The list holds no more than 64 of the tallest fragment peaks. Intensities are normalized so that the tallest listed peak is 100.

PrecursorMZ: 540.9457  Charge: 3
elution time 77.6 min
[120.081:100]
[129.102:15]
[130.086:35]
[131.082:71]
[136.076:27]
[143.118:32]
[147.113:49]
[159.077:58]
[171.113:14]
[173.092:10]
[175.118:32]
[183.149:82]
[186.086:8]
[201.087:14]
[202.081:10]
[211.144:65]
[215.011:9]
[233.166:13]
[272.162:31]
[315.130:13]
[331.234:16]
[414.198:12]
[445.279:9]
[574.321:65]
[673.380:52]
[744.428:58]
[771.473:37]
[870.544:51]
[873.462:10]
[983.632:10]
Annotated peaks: {"F immonium": 120.08, "y(1)-H2O": 129.10, "y(1)-NH3": 130.09, "a(2)": 131.08, "internal AV-CO": 143.12, "y(1)": 147.11, "b(2)": 159.08, "internal AV": 171.11, "internal AE-CO": 173.09, "internal NA": 186.09, "internal AE": 201.09, "internal NS": 202.08, "b(3)": 272.16, "internal ENA": 315.13, "y(3)": 331.23, "internal AVEN": 414.20, "y(4)": 445.28, "y(5)": 574.32, "y(6)": 673.38, "y(7)": 744.43, "y(8)": 873.46}
Possible sequences:
  SALFNSGAEAVENAIK (almost certain)
Precursor mass error: -0.1 ppm
Intensity explained: 68%
Backbone bonds with an ion: 9 of 15
Observed mass: 1619.815 Da
Order not shown by the fragments: S1-A2, F4-A8, A14-I15

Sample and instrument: The origin of the sample is Microbacterium sp. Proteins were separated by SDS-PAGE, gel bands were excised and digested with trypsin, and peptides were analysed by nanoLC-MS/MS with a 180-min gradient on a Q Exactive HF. Digestion protease: trypsin. The data come from Q Exactive HF.